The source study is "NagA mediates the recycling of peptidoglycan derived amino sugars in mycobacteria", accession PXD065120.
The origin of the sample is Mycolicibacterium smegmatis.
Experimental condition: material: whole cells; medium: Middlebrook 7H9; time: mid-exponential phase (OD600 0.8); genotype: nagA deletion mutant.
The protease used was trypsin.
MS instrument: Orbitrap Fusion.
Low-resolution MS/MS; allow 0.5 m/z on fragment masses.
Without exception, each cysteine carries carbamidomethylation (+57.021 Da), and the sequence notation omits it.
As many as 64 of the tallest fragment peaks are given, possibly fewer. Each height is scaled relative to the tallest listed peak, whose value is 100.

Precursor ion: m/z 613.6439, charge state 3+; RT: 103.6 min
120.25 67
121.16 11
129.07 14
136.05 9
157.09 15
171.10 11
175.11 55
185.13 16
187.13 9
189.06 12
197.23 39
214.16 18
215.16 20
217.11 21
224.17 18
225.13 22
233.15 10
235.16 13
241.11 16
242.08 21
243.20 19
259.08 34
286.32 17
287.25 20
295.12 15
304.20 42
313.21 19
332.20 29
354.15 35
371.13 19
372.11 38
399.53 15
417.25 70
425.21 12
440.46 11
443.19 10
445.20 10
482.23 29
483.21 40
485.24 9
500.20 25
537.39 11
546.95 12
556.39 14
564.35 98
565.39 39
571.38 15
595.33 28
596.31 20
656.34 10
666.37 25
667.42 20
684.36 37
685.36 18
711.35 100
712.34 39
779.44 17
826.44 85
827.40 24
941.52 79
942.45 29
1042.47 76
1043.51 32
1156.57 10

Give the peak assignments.
175.11 → y1 +R
304.20 → y2 +E
417.25 → y3 +I
564.35 → y4 +F
711.35 → y5 +F
826.44 → y6 +D
941.52 → y7 +D
1042.47 → y8 +T
242.08 → b2 +QL
371.13 → b3 +E
500.20 → b4 +E
684.36 → b6 +IA
399.53 → b7(2+) +L
157.09 → y1-18
224.17 → b2-18
225.13 → b2-17
354.15 → b3-17
482.23 → b4-18
483.21 → b4-17
595.33 → b5-18
666.37 → b6-18
779.44 → b7-18
214.16 → a2
656.34 → a6
120.25 → immonium F
565.39 → y4 13C
685.36 → b6 13C
712.34 → y5 13C
827.40 → y6 13C
942.45 → y7 13C
1043.51 → y8 13C

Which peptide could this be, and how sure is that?
1) QLEEIALTDDFFIER 0.99